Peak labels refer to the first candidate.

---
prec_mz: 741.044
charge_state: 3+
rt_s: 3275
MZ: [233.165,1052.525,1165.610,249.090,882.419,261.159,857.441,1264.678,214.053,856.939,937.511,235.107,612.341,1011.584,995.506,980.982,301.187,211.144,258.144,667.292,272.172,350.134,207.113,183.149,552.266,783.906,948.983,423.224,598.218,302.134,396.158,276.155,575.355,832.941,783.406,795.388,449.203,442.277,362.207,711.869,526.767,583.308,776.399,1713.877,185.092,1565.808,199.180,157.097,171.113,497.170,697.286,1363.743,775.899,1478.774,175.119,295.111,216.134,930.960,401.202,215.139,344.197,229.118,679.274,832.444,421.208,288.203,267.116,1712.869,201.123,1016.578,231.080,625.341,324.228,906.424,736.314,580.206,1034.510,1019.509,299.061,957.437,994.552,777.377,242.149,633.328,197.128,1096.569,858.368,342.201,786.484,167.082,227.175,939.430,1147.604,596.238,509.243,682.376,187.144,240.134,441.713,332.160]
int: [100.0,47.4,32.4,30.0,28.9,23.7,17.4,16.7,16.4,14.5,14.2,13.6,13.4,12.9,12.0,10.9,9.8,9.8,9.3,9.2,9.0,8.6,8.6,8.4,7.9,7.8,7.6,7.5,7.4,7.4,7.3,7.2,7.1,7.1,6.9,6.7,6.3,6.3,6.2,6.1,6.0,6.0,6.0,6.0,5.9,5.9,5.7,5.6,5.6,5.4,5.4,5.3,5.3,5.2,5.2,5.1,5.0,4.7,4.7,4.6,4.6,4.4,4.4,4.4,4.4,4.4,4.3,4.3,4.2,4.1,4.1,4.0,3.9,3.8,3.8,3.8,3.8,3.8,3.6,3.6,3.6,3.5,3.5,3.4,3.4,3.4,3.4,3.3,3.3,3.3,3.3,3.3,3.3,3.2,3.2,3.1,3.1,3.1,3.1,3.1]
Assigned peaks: 171.113 int LG | 187.144 int IT-CO | 197.128 int IT-H2O | 201.123 int IS | 207.113 int FS-CO | 215.139 int IT | 216.134 int SK | 231.080 int TM[+15.9949]-H2O | 233.165 a2 | 235.107 int FS | 249.090 int TM[+15.9949] | 258.144 y2-H2O | 261.159 b2 | 267.116 int M[+15.9949]F-CO | 276.155 y2 | 295.111 int M[+15.9949]F | 302.134 int SDV | 344.197 b3-H2O | 350.134 int FSD | 362.207 b3 | 396.158 int TM[+15.9949]F | 401.202 int SDVV | 423.224 y3 | 441.713 y7^2+ | 449.203 int FSDV | 497.170 int M[+15.9949]FSD | 509.243 b4 | 526.767 y9^2+ | 552.266 y4 | 583.308 y10^2+ | 667.292 y5 | 682.376 y12^2+ | 777.377 y6-H2O | 783.406 y14^2+ | 783.906 y14^2+ 13C | 795.388 y6 | 856.939 y15^2+ | 857.441 y15^2+ 13C | 858.368 b7 | 882.419 y7 | 939.430 b8-H2O | 948.983 y17-CH4SO^2+ | 957.437 b8 | 980.982 y17^2+ | 995.506 y8 | 1034.510 y9-H2O | 1052.525 y9 | 1147.604 y10-H2O | 1165.610 y10 | 1264.678 y11 | 1363.743 y12 | 1478.774 y13 | 1565.808 y14 | 1712.869 y15 | 1713.877 y15 13C
Likeliest peptide: FITM[+15.9949]FSDVVLGISKDEFEK (confidence 0.99)
Elemental formula: C102H157N21O32S
Theoretical neutral mass: 2220.1024 Da
Protein match: Pyruvate, phosphate dikinase (ppdK, B5Y7V7)
Location: 136-154
Measured neutral mass: 2220.110 Da
Stretches of unproven order: F1-I2, E18-K19

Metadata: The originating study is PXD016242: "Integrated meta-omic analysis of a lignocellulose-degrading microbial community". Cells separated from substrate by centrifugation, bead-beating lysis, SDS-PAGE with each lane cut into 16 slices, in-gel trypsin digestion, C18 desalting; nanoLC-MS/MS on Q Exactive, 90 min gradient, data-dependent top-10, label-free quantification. The sample: organism: SEM1b microbial consortium (Ruminiclostridium thermocellum, Coprothermobacter proteolyticus, Methanothermobacter thermautotrophicus and others); material: cells from culture; medium: spruce cellulose medium; time: 23 h. Digestion: trypsin. Which instrument and fragmentation? Q Exactive and HCD.